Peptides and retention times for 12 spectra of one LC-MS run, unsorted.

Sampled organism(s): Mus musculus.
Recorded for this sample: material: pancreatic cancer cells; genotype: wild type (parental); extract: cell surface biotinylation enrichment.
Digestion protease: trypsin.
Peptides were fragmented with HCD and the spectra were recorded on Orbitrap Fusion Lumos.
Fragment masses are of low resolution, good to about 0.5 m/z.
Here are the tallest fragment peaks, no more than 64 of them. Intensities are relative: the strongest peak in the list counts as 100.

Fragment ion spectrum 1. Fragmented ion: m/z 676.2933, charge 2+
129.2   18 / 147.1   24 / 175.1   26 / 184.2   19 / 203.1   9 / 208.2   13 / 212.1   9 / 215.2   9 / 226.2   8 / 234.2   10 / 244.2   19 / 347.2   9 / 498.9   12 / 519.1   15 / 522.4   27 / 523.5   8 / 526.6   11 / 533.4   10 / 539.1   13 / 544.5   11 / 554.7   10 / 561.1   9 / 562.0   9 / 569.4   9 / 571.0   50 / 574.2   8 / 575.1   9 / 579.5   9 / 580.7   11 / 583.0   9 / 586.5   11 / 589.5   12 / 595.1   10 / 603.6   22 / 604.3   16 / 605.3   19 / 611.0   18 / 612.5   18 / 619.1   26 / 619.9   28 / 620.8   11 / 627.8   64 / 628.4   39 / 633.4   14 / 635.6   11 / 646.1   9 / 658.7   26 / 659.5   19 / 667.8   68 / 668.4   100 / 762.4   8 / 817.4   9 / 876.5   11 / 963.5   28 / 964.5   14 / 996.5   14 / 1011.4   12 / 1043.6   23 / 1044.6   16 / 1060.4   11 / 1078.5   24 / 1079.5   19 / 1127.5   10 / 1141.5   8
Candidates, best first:
1. ACVDSNENGDLSK | 99%
What each peak is: 963.5 -> y9, 175.1 -> b2, 147.1 -> y1 or a2, 1078.5 -> y10, 1079.5 -> y10 iso1, 129.2 -> y1-H2O, 519.1 -> y5, 964.5 -> y9 iso1, 633.4 -> y6, 589.5 -> y11++, 876.5 -> y8, 1060.4 -> y10-H2O, 234.2 -> y2, 347.2 -> y3, 762.4 -> y7
Elution time: 10.9 minutes

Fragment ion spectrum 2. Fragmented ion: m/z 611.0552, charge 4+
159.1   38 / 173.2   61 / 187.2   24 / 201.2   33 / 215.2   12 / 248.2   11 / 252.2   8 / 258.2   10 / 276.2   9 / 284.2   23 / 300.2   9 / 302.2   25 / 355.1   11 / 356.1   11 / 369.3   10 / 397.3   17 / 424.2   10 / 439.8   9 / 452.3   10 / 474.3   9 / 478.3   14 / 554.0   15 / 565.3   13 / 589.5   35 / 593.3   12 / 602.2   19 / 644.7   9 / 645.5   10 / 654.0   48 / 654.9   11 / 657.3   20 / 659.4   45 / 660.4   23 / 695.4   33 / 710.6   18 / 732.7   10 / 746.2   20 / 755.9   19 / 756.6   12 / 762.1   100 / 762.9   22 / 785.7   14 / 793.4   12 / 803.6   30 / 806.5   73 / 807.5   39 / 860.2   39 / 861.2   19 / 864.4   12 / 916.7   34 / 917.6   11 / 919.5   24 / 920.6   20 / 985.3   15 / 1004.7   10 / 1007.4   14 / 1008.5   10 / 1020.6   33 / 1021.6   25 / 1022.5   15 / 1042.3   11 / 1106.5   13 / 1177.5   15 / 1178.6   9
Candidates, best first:
1. SASINHLLDALEAVEERDAMEK | 99%
What each peak is: 762.1 -> y20+++, 654.0 -> y11++, 659.4 -> b13-H2O++, 860.2 -> y15++, 159.1 -> b2, 589.5 -> y10++, 916.7 -> y16++, 695.4 -> y18+++ or a7, 803.6 -> y14++, 657.3 -> y17+++, 746.2 -> y13++, 710.6 -> y12++, 554.0 -> y9++, 1177.5 -> y10, 985.3 -> y17++, 478.3 -> y4, 785.7 -> y21+++, 1007.4 -> y8, 1106.5 -> y9, 593.3 -> y5, 1042.3 -> y18++, 258.2 -> y2-H2O, 1008.5 -> y8 iso1, 439.8 -> y7++, 1178.6 -> y10 iso1, 276.2 -> y2
Elution time: 41.8 minutes

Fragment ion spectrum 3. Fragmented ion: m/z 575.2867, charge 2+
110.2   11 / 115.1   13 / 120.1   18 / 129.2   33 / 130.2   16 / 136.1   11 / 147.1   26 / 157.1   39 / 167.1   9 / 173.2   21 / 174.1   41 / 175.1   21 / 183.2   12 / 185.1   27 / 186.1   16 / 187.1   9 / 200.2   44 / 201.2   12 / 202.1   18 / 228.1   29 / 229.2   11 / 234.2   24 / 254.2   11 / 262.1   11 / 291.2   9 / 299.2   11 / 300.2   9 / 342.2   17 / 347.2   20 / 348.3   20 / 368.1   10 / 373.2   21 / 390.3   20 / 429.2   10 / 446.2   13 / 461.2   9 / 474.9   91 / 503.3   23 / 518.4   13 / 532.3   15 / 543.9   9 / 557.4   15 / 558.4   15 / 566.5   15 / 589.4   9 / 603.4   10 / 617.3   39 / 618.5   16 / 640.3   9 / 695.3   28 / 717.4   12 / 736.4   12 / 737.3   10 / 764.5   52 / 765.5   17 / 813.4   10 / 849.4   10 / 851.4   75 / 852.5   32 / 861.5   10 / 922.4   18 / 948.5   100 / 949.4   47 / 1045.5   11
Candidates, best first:
1. NSPSFNLQSR | 99%
What each peak is: 948.5 -> y8, 474.9 -> y8++, 851.4 -> y7, 764.5 -> y6, 949.4 -> y8 iso1, 174.1 -> a2, 617.3 -> y5, 157.1 -> y1-H2O, 852.5 -> y7 iso1, 185.1 -> b2-NH3, 503.3 -> y4, 373.2 -> y3-NH3, 175.1 -> y1, 390.3 -> y3, 120.1 -> immonium F, 202.1 -> b2, 765.5 -> y6 iso1, 618.5 -> y5 iso1, 566.5 -> p-H2O++, 518.4 -> y9++, 262.1 -> y2, 299.2 -> b3, 368.1 -> b4-H2O
Elution time: 19.9 minutes

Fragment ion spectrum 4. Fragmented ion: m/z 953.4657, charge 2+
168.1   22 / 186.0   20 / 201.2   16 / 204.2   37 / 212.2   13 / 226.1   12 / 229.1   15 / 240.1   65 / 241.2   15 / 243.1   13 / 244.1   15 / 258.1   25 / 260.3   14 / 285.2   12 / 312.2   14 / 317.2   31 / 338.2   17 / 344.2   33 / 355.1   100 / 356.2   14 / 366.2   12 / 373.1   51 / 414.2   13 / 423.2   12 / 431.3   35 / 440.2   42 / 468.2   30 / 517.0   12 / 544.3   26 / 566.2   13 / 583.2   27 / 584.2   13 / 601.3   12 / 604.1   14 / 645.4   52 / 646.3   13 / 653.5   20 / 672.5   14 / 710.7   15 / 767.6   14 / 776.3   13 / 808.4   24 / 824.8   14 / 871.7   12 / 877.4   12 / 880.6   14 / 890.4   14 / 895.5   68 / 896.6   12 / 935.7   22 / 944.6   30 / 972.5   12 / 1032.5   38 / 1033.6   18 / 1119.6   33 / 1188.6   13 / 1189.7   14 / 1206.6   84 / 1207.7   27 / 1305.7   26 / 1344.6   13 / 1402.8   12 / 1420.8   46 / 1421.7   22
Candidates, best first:
1. EQDIDVSSHSYTINGLK | 99%
What each peak is: 355.1 -> b3-H2O, 1206.6 -> y11, 895.5 -> y8, 240.1 -> b2-H2O, 645.4 -> y6, 373.1 -> b3, 1420.8 -> y13, 1032.5 -> y9, 431.3 -> y4, 1119.6 -> y10, 317.2 -> y3, 468.2 -> b4-H2O, 944.6 -> p-H2O++, 1207.7 -> y11 iso1, 583.2 -> b5-H2O, 1305.7 -> y12, 544.3 -> y5, 258.1 -> b2, 808.4 -> y7, 1421.7 -> y13 iso1, 653.5 -> y12++, 1033.6 -> y9 iso1, 824.8 -> y15++, 260.3 -> y2, 604.1 -> y11++, 767.6 -> y14++, 1344.6 -> b12-H2O, 414.2 -> y4-NH3, 243.1 -> y2-NH3, 1188.6 -> y11-H2O, 646.3 -> y6 iso1, 896.6 -> y8 iso1, 517.0 -> y9++, 601.3 -> b5
Elution time: 23.8 minutes

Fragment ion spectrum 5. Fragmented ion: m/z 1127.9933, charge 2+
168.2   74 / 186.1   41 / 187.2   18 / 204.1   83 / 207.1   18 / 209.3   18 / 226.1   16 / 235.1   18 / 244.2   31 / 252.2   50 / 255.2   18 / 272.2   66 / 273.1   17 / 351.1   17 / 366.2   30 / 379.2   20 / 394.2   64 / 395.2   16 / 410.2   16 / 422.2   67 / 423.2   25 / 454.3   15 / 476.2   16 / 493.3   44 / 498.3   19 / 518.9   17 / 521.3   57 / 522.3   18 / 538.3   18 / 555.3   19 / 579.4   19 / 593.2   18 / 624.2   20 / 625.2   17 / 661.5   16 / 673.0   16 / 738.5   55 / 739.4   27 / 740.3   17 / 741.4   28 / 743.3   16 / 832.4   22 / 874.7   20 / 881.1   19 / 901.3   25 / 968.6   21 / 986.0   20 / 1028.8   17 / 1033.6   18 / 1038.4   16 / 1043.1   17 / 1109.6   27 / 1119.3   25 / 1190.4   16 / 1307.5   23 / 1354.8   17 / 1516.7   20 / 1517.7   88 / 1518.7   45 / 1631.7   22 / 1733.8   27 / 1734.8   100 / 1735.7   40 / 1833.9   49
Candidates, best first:
1. AVNHVCNPLCSSEGCWGPEPR | 99%
What each peak is: 1734.8 -> y16, 1517.7 -> y14, 422.2 -> b4, 272.2 -> y2, 394.2 -> a4, 521.3 -> b5, 738.5 -> b7, 1833.9 -> y17, 1518.7 -> y14 iso1, 493.3 -> a5, 1735.7 -> y16 iso1, 741.4 -> y6, 739.4 -> b7 iso1, 1119.3 -> p-H2O++, 423.2 -> b4 iso1, 901.3 -> y8, 1307.5 -> y12, 1631.7 -> y15, 624.2 -> b6, 986.0 -> y18++, 498.3 -> y4, 555.3 -> y5, 538.3 -> y5-NH3, 255.2 -> y2-NH3, 522.3 -> b5 iso1, 1043.1 -> y19++
Elution time: 29.4 minutes

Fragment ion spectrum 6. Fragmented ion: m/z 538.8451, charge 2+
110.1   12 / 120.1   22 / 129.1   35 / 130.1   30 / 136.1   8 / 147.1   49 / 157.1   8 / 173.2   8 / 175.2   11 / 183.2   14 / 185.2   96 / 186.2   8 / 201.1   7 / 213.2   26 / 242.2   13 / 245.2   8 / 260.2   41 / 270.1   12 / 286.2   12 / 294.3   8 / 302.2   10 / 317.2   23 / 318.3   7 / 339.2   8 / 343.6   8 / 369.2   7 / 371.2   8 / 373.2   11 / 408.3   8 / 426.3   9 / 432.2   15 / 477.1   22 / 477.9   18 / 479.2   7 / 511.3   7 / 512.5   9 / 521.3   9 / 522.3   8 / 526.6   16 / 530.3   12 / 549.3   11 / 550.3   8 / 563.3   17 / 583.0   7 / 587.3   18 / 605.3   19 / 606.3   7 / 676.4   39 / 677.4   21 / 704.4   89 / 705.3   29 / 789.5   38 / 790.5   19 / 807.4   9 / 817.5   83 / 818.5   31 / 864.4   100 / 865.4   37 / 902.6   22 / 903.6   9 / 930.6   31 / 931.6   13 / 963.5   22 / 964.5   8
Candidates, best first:
1. RLTFSVILK | 99%
What each peak is: 704.4 -> b6, 817.5 -> b7, 147.1 -> y1, 260.2 -> y2, 129.1 -> a1, 818.5 -> b7 iso1, 930.6 -> b8, 705.3 -> b6 iso1, 902.6 -> a8 or y8-H2O, 120.1 -> immonium F, 605.3 -> b5, 587.3 -> b5-H2O, 931.6 -> b8 iso1, 242.2 -> a2 or y2-H2O, 270.1 -> b2, 373.2 -> y3, 807.4 -> y7, 371.2 -> b3, 606.3 -> b5 iso1
Elution time: 33.4 minutes

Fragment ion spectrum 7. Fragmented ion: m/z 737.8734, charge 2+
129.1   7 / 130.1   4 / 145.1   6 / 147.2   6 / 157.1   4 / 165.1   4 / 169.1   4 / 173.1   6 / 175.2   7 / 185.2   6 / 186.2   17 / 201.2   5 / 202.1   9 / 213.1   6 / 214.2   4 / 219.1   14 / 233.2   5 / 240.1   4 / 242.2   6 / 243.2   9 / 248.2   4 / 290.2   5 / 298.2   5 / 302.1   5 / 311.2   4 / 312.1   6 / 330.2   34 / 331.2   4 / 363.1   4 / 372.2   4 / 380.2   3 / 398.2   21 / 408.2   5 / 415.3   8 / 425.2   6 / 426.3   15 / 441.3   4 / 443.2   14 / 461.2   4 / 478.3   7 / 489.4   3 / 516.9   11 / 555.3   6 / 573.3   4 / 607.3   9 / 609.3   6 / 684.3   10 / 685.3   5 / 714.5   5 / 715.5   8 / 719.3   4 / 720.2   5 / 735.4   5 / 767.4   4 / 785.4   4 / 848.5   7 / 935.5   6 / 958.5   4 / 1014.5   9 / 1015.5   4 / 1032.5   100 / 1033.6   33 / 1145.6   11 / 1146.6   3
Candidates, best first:
1. SGGQLPSLQEETTK | 99%
What each peak is: 1032.5 -> y9, 330.2 -> b4, 1033.6 -> y9 iso1, 426.3 -> b5-NH3, 443.2 -> b5, 1145.6 -> y10, 516.9 -> y9++, 1014.5 -> y9-H2O, 607.3 -> y5, 202.1 -> b3, 415.3 -> a5, 129.1 -> y1-H2O, 848.5 -> y7, 478.3 -> y4, 935.5 -> y8, 147.2 -> y1, 145.1 -> b2, 312.1 -> b4-H2O, 425.2 -> b5-H2O, 609.3 -> b7-H2O, 302.1 -> a4, 735.4 -> y6, 573.3 -> y10++, 461.2 -> y4-NH3, 248.2 -> y2, 1146.6 -> y10 iso1
Elution time: 20.9 minutes

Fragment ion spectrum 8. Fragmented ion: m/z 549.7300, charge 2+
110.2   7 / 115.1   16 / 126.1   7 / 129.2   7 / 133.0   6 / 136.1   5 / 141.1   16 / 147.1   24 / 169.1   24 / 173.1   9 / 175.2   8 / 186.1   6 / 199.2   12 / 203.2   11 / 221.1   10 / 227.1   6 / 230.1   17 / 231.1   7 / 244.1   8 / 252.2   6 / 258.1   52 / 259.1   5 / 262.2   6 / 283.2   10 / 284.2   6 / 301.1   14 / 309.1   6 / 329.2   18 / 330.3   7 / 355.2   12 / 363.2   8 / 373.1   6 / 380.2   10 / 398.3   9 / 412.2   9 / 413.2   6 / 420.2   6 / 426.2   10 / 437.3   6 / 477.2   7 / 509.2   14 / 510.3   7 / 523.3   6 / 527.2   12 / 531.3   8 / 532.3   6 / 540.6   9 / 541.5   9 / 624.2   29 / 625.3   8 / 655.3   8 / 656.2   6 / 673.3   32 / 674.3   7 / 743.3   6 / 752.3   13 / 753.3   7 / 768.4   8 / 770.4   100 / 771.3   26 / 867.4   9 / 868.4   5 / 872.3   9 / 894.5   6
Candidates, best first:
1. GCPAPPGQEDGA | 99%
What each peak is: 770.4 -> y8, 258.1 -> b3, 673.3 -> y7, 771.3 -> y8 iso1, 147.1 -> y2, 329.2 -> b4, 230.1 -> a3, 301.1 -> a4, 752.3 -> y8-H2O, 426.2 -> b5, 540.6 -> p-H2O++, 398.3 -> a5, 655.3 -> y7-H2O, 244.1 -> y3-H2O, 129.2 -> y2-H2O, 674.3 -> y7 iso1, 523.3 -> b6, 262.2 -> y3, 373.1 -> y4-H2O, 133.0 -> a2
Elution time: 14.7 minutes

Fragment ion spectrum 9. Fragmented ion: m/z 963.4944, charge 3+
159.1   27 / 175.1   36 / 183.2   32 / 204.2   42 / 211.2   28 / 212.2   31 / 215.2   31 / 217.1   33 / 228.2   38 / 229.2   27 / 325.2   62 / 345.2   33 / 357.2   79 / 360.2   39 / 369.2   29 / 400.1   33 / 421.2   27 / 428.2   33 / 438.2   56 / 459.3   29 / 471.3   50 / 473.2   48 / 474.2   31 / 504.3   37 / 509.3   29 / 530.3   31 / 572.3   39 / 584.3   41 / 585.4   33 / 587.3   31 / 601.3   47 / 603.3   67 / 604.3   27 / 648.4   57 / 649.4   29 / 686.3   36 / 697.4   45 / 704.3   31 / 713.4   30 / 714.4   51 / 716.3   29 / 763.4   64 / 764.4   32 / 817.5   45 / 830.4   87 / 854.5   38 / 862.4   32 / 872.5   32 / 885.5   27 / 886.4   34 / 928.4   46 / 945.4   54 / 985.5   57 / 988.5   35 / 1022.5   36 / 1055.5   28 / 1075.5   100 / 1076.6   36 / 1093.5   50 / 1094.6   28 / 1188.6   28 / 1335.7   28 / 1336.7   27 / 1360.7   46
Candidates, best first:
1. NPLLYLTGIQTDQAGDISCTAEINPLK | 99%
What each peak is: 1075.5 -> y10, 357.2 -> y3, 325.2 -> b3, 985.5 -> b9, 438.2 -> b4, 714.4 -> b6, 471.3 -> y4, 601.3 -> b5, 1360.7 -> y13, 584.3 -> y5, 854.5 -> b8-H2O, 1076.6 -> y10 iso1, 988.5 -> y9, 872.5 -> b8, 212.2 -> b2, 713.4 -> y6, 716.3 -> y14++, 1188.6 -> y11, 421.2 -> b4-NH3, 885.5 -> y8
Elution time: 43.7 minutes

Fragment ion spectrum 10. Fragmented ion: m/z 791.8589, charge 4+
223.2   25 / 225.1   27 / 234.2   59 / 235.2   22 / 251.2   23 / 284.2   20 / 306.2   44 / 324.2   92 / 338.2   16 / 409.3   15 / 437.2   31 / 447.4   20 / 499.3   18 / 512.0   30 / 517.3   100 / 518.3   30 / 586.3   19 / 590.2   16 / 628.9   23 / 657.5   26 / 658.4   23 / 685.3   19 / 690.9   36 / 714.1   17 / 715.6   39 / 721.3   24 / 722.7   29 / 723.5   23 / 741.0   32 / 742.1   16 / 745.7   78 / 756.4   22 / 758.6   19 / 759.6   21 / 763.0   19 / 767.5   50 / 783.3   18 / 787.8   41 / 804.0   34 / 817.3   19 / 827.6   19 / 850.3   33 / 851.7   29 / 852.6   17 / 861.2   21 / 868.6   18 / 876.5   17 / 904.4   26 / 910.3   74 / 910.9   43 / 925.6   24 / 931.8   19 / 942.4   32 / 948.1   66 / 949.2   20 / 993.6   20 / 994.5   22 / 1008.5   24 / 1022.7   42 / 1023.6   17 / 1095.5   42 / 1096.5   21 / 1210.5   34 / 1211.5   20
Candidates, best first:
1. VSHITFAHEVGHNFGSPHDSGTECTPGESK | 99%
What each peak is: 517.3 -> y5, 324.2 -> b3, 910.3 -> y26+++, 948.1 -> y27+++, 234.2 -> y2, 306.2 -> b3-H2O, 1022.7 -> y20++ or y29+++, 1095.5 -> y11, 715.6 -> b13++, 690.9 -> b19+++, 1210.5 -> y12, 804.0 -> y23+++, 850.3 -> y8, 437.2 -> b4, 518.3 -> y5 iso1, 512.0 -> b9++, 925.6 -> y18++, 721.3 -> y7, 1008.5 -> y10, 756.4 -> b7, 1096.5 -> y11 iso1, 861.2 -> b16++, 1211.5 -> y12 iso1, 993.6 -> y28+++ or y19++, 447.4 -> b8++, 827.6 -> y24+++, 817.3 -> b15++, 868.6 -> y17++, 409.3 -> a4
Elution time: 18.7 minutes

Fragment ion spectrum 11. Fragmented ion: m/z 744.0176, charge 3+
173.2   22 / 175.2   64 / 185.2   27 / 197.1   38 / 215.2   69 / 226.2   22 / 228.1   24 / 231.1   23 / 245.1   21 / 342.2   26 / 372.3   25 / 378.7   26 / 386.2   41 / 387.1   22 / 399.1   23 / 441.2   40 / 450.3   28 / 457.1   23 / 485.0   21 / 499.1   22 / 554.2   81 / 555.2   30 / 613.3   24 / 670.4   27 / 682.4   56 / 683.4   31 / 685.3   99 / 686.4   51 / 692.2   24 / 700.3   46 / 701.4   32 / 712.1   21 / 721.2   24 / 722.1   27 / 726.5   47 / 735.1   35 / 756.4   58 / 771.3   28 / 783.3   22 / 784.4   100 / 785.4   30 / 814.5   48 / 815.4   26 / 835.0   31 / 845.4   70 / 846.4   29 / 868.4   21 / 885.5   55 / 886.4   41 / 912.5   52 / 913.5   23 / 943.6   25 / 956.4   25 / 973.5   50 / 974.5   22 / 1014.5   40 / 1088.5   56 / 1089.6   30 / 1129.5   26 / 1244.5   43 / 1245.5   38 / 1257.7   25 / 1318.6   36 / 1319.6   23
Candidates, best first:
1. TQRPAMVQTEDQYQLCYR | 99%
What each peak is: 784.4 -> b7, 685.3 -> b6, 554.2 -> y4, 845.4 -> y6, 175.2 -> y1, 682.4 -> y5, 1088.5 -> y8, 912.5 -> b8, 686.4 -> b6 iso1, 973.5 -> y7, 386.2 -> b3, 441.2 -> y3, 1318.6 -> y10, 683.4 -> y5 iso1, 1089.6 -> y8 iso1, 555.2 -> y4 iso1, 785.4 -> b7 iso1, 846.4 -> y6 iso1, 956.4 -> y7-NH3, 1257.7 -> b11, 913.5 -> b8 iso1, 1319.6 -> y10 iso1, 974.5 -> y7 iso1
Elution time: 24.0 minutes

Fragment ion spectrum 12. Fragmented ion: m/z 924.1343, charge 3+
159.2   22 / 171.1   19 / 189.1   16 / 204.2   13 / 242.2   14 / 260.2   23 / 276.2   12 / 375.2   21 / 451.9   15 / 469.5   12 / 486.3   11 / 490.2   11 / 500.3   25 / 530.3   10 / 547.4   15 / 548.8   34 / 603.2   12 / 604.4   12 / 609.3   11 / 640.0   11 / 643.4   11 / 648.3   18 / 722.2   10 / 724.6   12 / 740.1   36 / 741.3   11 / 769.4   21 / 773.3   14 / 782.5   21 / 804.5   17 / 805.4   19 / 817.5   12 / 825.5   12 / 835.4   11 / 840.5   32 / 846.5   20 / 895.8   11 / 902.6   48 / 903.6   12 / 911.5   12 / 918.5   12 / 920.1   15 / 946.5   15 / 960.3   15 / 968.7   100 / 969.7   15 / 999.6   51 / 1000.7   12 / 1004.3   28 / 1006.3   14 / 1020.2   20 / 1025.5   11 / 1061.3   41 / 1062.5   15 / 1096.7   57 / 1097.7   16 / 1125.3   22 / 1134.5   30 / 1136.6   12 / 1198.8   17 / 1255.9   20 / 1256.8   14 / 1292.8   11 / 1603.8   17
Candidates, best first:
1. TSADFQNAPPMRGTEAPPPPTFSLLK | 99%
What each peak is: 968.7 -> y18++, 1096.7 -> y10, 999.6 -> y9, 902.6 -> y8, 1061.3 -> y20++, 548.8 -> y10++, 1004.3 -> y19++, 500.3 -> y9++, 260.2 -> y2, 1125.3 -> y21++, 375.2 -> b4, 805.4 -> y7, 171.1 -> b2-H2O, 1603.8 -> b15, 1198.8 -> y22++, 1097.7 -> y10 iso1, 189.1 -> b2, 451.9 -> y8++, 920.1 -> y17++, 242.2 -> b3-H2O or y2-H2O, 1000.7 -> y9 iso1, 903.6 -> y8 iso1, 918.5 -> p-H2O+++, 835.4 -> b8
Elution time: 32.3 minutes